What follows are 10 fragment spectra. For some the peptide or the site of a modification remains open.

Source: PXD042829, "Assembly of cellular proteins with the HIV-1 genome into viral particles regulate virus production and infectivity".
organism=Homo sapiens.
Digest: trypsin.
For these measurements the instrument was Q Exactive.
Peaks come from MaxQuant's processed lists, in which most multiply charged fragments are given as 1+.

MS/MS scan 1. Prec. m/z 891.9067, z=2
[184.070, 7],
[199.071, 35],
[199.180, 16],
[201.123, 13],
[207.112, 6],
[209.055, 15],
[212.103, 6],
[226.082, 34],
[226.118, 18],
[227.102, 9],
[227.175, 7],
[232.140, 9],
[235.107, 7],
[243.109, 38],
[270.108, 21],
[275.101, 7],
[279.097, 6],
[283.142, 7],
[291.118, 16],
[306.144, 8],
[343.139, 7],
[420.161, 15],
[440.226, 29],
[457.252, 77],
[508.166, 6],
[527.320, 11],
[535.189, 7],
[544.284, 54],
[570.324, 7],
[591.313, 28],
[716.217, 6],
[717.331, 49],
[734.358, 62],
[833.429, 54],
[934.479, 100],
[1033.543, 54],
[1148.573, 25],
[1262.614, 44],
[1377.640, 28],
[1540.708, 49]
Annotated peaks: 934.479 [y8], 457.252 [y4], 734.358 [y6], 544.284 [y5], 1033.543 [y9], 833.429 [y7], 717.331 [y6-17], 1540.708 [y13], 1262.614 [y11], 243.109 [b2], 226.082 [b2-17], 440.226 [y4-17], 1377.640 [y12], 1148.573 [y10], 226.118 [internal PQ], 201.123 [internal VT], 232.140 [y2], 283.142 [internal PQG], 508.166 [internal YDND], 279.097 [internal YD]
Best hit: NQYDNDVTVW[Trp->Kynurenin]SPQGR (highly likely)
Mass error: +1.1 ppm | Observed mass: 1781.799 Da

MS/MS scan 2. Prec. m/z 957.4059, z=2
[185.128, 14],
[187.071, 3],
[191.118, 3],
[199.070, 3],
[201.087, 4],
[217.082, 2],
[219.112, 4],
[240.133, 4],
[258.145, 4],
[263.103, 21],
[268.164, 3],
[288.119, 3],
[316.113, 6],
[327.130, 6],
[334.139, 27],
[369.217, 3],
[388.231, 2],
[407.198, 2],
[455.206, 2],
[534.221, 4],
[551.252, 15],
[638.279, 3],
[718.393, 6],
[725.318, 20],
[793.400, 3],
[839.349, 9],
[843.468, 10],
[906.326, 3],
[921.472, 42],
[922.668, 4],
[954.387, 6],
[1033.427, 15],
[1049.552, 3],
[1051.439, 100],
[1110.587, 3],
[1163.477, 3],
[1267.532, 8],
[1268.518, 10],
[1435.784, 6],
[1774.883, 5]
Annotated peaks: 1051.439 [y10], 334.139 [internal AFD], 263.103 [internal FD], 725.318 [y7], 551.252 [y5], 1033.427 [y10-18], 185.128 [b2], 839.349 [y8], 1267.532 [y12], 327.130 [internal PN[Deamidated]N], 316.113 [internal DAE], 954.387 [y9], 219.112 [internal AF], 201.087 [internal AE], 534.221 [y5-17], 258.145 [y2-18], 288.119 [internal AES], 187.071 [internal DA], 199.070 [internal ES-18], 638.279 [y6], 191.118 [internal AF-28], 407.198 [y3], 217.082 [internal ES]
Best hit: IAFDAESEPN[Deamidated]NSSGSMEK (highly likely) or IAFDAESEPNN[Deamidated]SSGSMEK (less likely)
Too few site-determining ions to place the modification firmly.
Mass error: -1.3 ppm | Observed mass: 1912.797 Da

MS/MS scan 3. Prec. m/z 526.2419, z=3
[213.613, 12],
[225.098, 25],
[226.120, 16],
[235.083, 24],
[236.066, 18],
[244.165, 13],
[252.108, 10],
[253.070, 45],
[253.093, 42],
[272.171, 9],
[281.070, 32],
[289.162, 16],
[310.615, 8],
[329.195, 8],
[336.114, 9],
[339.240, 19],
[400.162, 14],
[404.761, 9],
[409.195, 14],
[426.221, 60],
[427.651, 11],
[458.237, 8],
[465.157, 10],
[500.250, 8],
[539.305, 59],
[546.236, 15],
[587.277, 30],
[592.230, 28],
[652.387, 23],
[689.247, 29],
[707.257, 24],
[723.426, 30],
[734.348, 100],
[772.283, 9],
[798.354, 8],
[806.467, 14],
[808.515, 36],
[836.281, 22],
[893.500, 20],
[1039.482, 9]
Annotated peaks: 426.221 [y3], 539.305 [y4], 281.070 [b2], 723.426 [y6], 689.247 [b6-18], 225.098 [internal HS], 707.257 [b6], 652.387 [y5], 836.281 [b7-18], 893.500 [y8-64], 289.162 [y2], 409.195 [y3-17], 806.467 [y7-64], 213.613 [y3^2+], 427.651 [b7^2+], 252.108 [internal HN], 465.157 [b4-18], 310.615 [b5^2+]
Best hit: C[Pyro-carbamidomethyl]HTTHSM[Oxidation]ALIHNR (more likely than not)
Observed mass: 1575.704 Da

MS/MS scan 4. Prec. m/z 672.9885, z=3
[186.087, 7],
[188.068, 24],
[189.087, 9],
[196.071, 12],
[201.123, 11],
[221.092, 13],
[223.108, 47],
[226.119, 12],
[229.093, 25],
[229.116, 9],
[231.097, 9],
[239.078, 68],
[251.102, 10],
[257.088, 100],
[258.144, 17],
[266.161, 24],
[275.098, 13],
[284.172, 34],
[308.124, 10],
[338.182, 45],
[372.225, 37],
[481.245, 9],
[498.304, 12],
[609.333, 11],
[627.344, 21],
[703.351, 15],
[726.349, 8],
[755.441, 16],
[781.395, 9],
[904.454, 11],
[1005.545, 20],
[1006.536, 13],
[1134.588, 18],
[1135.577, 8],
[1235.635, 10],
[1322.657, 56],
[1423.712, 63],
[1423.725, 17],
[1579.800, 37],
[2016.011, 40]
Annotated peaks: 257.088 [b3-18], 1423.712 [y12], 1322.657 [y11], 223.108 [internal SY-28], 1579.800 [y14], 284.172 [y2], 188.068 [b2], 266.161 [y2-18], 627.344 [y5], 1005.545 [y8], 1134.588 [y9], 258.144 [internal KE], 755.441 [y6], 703.351 [y12-18^2+], 221.092 [internal YG], 275.098 [b3], 498.304 [y4], 609.333 [y5-18], 201.123 [internal VT], 308.124 [internal SYG], 1235.635 [y10], 251.102 [internal SY], 189.087 [internal TS], 781.395 [y14-18^2+], 231.097 [internal TE]
Best hit: [Carbamyl]-GSSYGVTSTESYKETLHK (highly likely)
Mass error: +0.0 ppm | Observed mass: 2015.944 Da

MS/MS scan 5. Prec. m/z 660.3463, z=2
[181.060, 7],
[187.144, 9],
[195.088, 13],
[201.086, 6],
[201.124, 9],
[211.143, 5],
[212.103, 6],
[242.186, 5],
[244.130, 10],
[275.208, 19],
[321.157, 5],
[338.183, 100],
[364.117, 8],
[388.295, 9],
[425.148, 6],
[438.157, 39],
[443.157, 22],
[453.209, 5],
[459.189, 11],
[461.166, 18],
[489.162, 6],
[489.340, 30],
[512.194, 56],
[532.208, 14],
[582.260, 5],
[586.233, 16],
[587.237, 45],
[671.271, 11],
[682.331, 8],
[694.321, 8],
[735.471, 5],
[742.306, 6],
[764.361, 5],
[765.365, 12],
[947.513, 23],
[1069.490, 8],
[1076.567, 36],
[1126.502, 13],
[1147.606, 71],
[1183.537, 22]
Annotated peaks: 1147.606 [y10], 1076.567 [y9], 489.340 [y4], 947.513 [y8], 275.208 [y2], 459.189 [internal N[Ammonia-loss]DFV], 244.130 [b3], 388.295 [y3], 489.162 [internal EN[Ammonia-loss]DF], 735.471 [y6]
Best hit: TAAEN[Ammonia-loss]DFVTLKK (more likely than not)
Observed mass: 1318.678 Da

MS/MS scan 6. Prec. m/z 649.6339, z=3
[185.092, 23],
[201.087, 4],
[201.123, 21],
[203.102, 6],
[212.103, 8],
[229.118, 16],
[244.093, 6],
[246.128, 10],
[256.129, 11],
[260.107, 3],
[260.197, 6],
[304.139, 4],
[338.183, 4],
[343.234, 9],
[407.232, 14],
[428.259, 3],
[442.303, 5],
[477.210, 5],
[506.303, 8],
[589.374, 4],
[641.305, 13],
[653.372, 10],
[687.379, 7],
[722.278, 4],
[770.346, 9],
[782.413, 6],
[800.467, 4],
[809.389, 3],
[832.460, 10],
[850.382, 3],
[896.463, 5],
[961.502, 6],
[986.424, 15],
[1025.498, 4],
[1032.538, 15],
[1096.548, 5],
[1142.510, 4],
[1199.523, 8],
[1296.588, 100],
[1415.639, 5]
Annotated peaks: 1296.588 [y11], 185.092 [internal PS], 201.123 [a2], 229.118 [b2], 986.424 [y7], 641.305 [y4], 770.346 [y5], 1199.523 [y10], 212.103 [internal PGG], 477.210 [y3-17], 1415.639 [y12-18], 1142.510 [y9]
Best hit: VETPSHPGGVSEEFW[Trp->Kynurenin]ER (about even)
Observed mass: 1945.880 Da

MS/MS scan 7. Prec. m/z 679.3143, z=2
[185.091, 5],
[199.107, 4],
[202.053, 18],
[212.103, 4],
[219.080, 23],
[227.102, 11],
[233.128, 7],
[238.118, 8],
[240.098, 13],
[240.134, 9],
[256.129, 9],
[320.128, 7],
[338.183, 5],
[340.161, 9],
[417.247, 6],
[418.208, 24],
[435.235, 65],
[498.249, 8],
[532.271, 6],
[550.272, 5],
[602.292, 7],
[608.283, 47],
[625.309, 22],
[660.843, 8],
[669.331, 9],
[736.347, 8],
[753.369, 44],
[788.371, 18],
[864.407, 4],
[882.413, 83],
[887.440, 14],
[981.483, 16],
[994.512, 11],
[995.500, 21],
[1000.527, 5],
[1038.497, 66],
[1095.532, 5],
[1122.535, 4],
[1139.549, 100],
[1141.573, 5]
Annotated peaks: 1139.549 [y9], 882.413 [y6], 1038.497 [y8], 435.235 [y3], 608.283 [y4-17], 753.369 [y5], 418.208 [y3-17], 219.080 [b2], 625.309 [y4], 981.483 [y7], 256.129 [b3-64], 736.347 [y5-17], 320.128 [b3], 338.183 [y2], 864.407 [y6-18]
Best hit: AM[Oxidation]TGVEQW[Trp->Kynurenin]PYR (highly likely)
Mass error: +0.6 ppm | Observed mass: 1356.614 Da

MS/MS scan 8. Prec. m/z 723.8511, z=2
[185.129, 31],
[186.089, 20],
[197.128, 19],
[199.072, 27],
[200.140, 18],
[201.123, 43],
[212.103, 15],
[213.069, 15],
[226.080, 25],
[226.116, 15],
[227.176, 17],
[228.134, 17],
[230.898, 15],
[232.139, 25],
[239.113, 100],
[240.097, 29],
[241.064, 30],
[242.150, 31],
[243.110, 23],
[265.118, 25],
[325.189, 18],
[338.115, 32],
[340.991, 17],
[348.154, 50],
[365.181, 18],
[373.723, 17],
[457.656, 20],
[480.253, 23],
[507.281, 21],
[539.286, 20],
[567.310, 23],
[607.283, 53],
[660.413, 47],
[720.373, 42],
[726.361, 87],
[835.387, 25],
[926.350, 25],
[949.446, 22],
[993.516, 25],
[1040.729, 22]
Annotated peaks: 239.113 [b2-18], 607.283 [y4], 348.154 [y2-17], 720.373 [y5], 240.097 [b2-17], 835.387 [y6], 480.253 [b4-18], 949.446 [y7], 365.181 [y2]
Best hit: QQIQNDLNQW[Dioxidation]K (more likely than not)
Observed mass: 1445.688 Da

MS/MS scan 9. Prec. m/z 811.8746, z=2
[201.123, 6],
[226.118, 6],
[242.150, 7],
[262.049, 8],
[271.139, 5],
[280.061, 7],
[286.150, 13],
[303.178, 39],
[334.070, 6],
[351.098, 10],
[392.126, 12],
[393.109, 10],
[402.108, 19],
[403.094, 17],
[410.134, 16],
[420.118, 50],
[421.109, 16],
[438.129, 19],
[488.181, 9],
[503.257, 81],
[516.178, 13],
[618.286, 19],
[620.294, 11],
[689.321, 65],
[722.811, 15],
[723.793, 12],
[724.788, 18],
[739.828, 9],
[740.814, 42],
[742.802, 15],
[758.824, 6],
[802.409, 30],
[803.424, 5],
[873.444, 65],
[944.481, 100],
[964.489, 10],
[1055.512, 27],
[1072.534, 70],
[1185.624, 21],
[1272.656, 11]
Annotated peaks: 944.481 [y9], 503.257 [y4], 1072.534 [y10], 689.321 [y6], 873.444 [y8], 420.118 [b4-18], 303.178 [y2], 802.409 [y7], 1055.512 [y10-17], 1185.624 [y11], 438.129 [b4], 618.286 [y5], 410.134 [a4], 286.150 [y2-17], 1272.656 [y12], 351.098 [b3], 262.049 [b2-18], 280.061 [b2], 242.150 [internal LQ], 334.070 [b3-17], 201.123 [internal SL], 271.139 [internal QAA]
Best hit: QC[Trioxidation]ASLQAAIADAEQR (highly likely)
Mass error: -1.2 ppm | Observed mass: 1621.735 Da

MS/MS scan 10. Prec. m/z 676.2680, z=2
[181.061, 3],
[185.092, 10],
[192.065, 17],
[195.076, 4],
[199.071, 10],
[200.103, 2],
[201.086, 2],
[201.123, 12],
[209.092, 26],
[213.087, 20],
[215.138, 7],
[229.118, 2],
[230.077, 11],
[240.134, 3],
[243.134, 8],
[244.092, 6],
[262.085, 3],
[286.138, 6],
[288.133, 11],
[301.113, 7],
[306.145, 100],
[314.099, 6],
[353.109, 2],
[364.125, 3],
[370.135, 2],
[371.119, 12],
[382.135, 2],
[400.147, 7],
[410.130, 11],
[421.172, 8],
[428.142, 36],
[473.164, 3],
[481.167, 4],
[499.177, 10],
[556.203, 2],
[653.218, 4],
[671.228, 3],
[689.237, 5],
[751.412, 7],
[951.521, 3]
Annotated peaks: 306.145 [y2], 428.142 [b5-18], 209.092 [y1], 213.087 [internal DP], 201.123 [internal DL-28], 371.119 [b4-18], 230.077 [internal DGG], 288.133 [y2-18], 185.092 [internal DP-28], 199.071 [b2-18], 499.177 [b6-18], 421.172 [y3], 243.134 [internal LE], 215.138 [internal LE-28], 301.113 [internal DGGA], 244.092 [internal AGD], 286.138 [internal GDL], 314.099 [b3-18], 689.237 [b8], 671.228 [b8-18], 556.203 [b7-18], 229.118 [internal DL]
Best hit: ESDGGAGDLEDPW[Trp->Kynurenin] (about even)
Observed mass: 1350.521 Da